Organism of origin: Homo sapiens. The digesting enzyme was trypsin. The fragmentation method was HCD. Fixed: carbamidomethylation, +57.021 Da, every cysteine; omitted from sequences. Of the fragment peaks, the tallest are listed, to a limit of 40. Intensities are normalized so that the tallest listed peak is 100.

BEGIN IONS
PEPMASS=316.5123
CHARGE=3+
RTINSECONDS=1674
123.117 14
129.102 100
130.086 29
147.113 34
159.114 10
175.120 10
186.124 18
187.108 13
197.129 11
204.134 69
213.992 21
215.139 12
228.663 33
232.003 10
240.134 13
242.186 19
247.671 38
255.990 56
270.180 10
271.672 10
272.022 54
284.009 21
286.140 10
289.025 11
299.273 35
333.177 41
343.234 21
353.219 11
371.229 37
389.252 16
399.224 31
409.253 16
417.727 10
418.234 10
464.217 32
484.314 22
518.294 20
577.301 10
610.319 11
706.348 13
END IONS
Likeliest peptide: LKEIMEGK (almost certain, 99%)
Molecular formula: C41H74N10O13S | Mass error: -0.7 ppm | Matched intensity: 50% | Backbone bonds with an ion: 7 of 7 | Residues the ladder does not order: none
Fragment assignments: y1 147.11, y2 204.13, y3 333.18, y4 464.22, y5 577.30, y6 706.35, y7^2 417.73, b2 242.19, b3 371.23, b4 484.31, y1-H2O 129.10, y1-NH3 130.09, y2-H2O 186.12, y2-NH3 187.11, b3-H2O 353.22, a3 343.23